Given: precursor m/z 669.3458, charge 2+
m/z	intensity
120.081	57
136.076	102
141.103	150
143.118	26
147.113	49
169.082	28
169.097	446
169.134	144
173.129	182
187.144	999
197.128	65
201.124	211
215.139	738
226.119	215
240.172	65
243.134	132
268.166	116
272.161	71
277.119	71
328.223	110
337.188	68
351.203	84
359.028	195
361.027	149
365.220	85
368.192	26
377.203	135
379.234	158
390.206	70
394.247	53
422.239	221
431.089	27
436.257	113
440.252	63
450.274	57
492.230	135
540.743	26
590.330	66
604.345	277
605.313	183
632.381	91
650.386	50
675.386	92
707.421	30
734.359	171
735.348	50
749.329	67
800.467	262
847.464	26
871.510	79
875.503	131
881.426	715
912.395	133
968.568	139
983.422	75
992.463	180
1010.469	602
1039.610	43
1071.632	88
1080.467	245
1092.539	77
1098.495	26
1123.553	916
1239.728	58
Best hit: TLLEFELDTEK
Confidence: 99%
Other possibilities: -
Modified residues: none
Precursor mass error: +0.6 ppm
Share of listed intensity explained: 50%
Bond coverage: 8 of 10
Neutral mass: 1336.677 Da
Marked peaks:
147.113 → y1
377.203 → y3
492.230 → y4
605.313 → y5
734.359 → y6
881.426 → y7
1010.469 → y8
1123.553 → y9
215.139 → b2
328.223 → b3
992.463 → y8-H2O
197.128 → b2-H2O
187.144 → a2
243.134 → LE internal
277.119 → EF internal
120.081 → imm(F)

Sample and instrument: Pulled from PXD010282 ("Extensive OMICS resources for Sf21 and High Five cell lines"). The study's record names Spodoptera frugiperda and Trichoplusia ni. Conditions of this sample: strain: High Five; material: cells; extract: tryptic peptides, high pH reversed-phase prefractionated; method: MaxQuant Andromeda peak list, HCD FTMS. The sample was digested using trypsin. Peaks come from MaxQuant's processed lists, in which most multiply charged fragments are given as 1+.